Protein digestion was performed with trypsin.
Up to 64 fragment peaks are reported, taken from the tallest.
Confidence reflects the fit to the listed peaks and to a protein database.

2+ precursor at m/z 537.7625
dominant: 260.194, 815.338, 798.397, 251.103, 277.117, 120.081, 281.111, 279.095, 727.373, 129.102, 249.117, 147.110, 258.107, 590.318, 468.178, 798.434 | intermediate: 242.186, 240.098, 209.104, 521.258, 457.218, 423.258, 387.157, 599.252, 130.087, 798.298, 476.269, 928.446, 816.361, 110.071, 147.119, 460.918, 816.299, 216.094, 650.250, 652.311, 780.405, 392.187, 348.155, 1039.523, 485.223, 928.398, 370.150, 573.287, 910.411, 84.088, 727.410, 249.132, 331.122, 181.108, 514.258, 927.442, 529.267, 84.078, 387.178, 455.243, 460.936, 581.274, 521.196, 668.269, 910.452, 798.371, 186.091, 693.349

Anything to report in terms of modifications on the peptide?
No, there is none to report.

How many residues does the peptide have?
Length: 9 residues.

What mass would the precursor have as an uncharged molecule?
The value is 1073.510 Da, the product of (m/z − 1.00728) and 2.

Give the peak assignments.
y1 +K 147.110
y2 +L 260.194
y4 +TD 476.269
y5 +N 590.318
y6 +H 727.373
y7 +A 798.397
y8 +E 927.442
b2 +FE 277.117
b3 +A 348.155
b4 +H 485.223
b5 +N 599.252
b7 +TD 815.338
b8 +L 928.398
y1-H2O 129.102
y1-NH3 130.087
y2-H2O 242.186
y5-NH3 573.287
y7-H2O 780.405
b7-NH3 798.298
b8-H2O 910.411
a2 249.117
a4 457.218
NT internal 216.094
NTD internal 331.122
HNTD internal 468.178
H immonium 110.071
F immonium 120.081

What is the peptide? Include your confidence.
FEAHNTDLK
Confidence: firm, 99%

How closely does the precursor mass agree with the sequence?
The computed m/z is 537.7644; the error is therefore -3.5 ppm.